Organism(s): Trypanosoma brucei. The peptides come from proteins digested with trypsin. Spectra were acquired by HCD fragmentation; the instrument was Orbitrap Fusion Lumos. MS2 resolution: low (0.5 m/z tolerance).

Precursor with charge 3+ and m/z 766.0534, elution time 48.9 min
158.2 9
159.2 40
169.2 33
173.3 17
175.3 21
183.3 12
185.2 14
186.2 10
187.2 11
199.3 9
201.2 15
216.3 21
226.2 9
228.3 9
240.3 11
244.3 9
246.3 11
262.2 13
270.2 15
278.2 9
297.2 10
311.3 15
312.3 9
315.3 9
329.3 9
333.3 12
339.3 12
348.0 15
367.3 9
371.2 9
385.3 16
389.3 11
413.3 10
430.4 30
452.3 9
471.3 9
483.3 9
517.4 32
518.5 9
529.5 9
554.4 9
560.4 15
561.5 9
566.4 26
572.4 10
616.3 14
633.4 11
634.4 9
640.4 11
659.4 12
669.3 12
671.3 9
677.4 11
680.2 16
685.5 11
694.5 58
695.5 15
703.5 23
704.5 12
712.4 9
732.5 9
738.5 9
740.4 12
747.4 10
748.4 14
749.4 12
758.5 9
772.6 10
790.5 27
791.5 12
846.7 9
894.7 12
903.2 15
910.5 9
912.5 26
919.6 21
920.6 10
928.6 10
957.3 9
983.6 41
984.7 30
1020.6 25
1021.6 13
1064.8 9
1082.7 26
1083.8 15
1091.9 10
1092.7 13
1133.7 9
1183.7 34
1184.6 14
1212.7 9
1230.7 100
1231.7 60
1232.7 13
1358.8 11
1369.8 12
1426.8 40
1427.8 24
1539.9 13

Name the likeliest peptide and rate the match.
ISQYNFGQKPLTESWSPTGR
Probability correct: 0.99
Next best: none found

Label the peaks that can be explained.
  175.3 y1
  333.3 y3
  430.4 y4
  517.4 y5
  703.5 y6
  790.5 y7
  919.6 y8
  1020.6 y9
  1133.7 y10
  1230.7 y11
  1358.8 y12
  680.2 y12(2+)
  903.2 y16(2+)
  201.2 b2
  329.3 b3
  158.2 y1-NH3
  315.3 y3-H2O
  413.3 y4-NH3
  183.3 b2-H2O
  311.3 b3-H2O
  173.3 a2
  910.5 a8
  772.6 y14(2+) or y7-H2O
  159.2 W immonium
  518.5 y5+i
  704.5 y6+i
  791.5 y7+i
  1021.6 y9+i
  1231.7 y11+i

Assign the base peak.
The peak at m/z 1230.7 is assigned to y11, which represents the last 11 residues (PLTESWSPTGR), charge 1+.